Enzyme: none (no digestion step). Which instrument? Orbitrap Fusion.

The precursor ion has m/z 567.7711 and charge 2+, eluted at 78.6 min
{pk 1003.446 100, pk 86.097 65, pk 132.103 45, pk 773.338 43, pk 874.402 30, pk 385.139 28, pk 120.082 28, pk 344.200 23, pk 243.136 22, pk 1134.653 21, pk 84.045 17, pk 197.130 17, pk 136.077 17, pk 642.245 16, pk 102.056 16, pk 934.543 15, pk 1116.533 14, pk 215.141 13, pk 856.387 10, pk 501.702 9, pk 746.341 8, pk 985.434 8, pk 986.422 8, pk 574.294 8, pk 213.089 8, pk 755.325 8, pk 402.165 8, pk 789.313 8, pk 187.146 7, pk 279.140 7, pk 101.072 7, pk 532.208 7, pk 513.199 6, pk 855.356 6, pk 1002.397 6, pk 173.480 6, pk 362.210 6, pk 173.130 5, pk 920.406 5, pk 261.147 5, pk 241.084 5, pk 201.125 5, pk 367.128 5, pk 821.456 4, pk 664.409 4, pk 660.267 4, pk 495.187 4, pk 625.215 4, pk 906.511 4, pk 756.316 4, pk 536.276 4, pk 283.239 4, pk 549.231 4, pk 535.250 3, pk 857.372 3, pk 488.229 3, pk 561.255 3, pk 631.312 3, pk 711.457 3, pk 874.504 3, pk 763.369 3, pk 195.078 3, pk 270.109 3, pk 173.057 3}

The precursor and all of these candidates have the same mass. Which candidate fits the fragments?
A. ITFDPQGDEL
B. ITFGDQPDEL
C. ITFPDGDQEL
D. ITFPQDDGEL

Candidate C: ITFPDGDQEL.

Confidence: secure
Identified fragments: immonium E-18 (84.045); immonium L/I (86.097); immonium Q (101.072); immonium E (102.056); immonium F (120.082); y1 (132.103); internal-DG (173.057); a2 (187.146); b2-18 (197.130); internal-PD (213.089); b2 (215.141); y2-18 (243.136); y2 (261.147); internal-PDG (270.109); b3-18 (344.200); b3 (362.210); internal-PDGD (385.139); internal-PDGDQ (513.199); y5 (561.255); b5 (574.294); b6 (631.312); internal-PDGDQE (642.245); b7 (746.341); y7-18 (755.325); y7-17 (756.316); y7 (773.338); b8-18 (856.387); b8-17 (857.372); b8 (874.402); y8 (920.406); b9-18 (985.434); b9-17 (986.422); b9 (1003.446)